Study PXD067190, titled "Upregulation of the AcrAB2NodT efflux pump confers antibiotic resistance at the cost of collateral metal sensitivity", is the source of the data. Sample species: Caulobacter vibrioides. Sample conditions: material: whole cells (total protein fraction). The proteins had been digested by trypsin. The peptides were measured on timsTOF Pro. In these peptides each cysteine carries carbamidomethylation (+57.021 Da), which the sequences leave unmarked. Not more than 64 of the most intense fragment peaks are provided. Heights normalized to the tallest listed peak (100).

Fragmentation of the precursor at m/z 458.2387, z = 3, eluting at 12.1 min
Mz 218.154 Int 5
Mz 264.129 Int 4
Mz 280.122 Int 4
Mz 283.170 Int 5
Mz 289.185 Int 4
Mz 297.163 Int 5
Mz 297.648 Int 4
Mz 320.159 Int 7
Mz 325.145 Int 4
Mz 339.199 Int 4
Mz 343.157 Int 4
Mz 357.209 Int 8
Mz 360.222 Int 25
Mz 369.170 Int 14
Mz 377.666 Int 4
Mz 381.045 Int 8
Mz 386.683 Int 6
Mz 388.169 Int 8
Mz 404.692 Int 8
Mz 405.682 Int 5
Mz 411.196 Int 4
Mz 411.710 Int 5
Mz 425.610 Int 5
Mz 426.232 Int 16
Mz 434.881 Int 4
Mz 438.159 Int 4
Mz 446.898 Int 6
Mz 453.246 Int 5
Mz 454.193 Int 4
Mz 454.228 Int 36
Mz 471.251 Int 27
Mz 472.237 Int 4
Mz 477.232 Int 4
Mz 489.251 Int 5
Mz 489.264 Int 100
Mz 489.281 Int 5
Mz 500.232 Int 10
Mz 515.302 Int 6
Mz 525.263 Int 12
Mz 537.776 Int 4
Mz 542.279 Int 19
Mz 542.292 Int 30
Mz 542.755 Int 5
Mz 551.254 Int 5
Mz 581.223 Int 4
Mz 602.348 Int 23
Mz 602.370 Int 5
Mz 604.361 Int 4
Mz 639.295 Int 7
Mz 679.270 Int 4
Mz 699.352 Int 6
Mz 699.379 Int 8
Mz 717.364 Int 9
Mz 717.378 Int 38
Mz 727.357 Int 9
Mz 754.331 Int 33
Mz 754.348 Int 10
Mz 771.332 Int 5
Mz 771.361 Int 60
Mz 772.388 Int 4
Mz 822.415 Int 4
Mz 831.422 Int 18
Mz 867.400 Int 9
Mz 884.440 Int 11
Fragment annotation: y2 218.154, y3 289.185, y4 360.222, y5 489.264, y6 602.348, y7 717.378, y8 831.422, b3 357.209, b4 471.251, b5 542.292, b7 771.361, b8 884.440, b10(2+) 542.755, y5-NH3 472.237, y7-H2O 699.352, y10-NH3(2+) 500.232, b3-H2O 339.199, b4-H2O 453.246, b4-NH3 454.228, b5-NH3 525.263, b6-NH3 639.295, b6-NH3(2+) 320.159, b7-NH3 754.331, b7-NH3(2+) 377.666, b8-NH3 867.400, DLN internal 343.157
Putative IDs:
1. KDLNANDLEAAAK [50%]
2. KDLNANDIEAAAK [50%]
The sequence fits with Ile and with Leu.
Observed mass: 1371.694 Da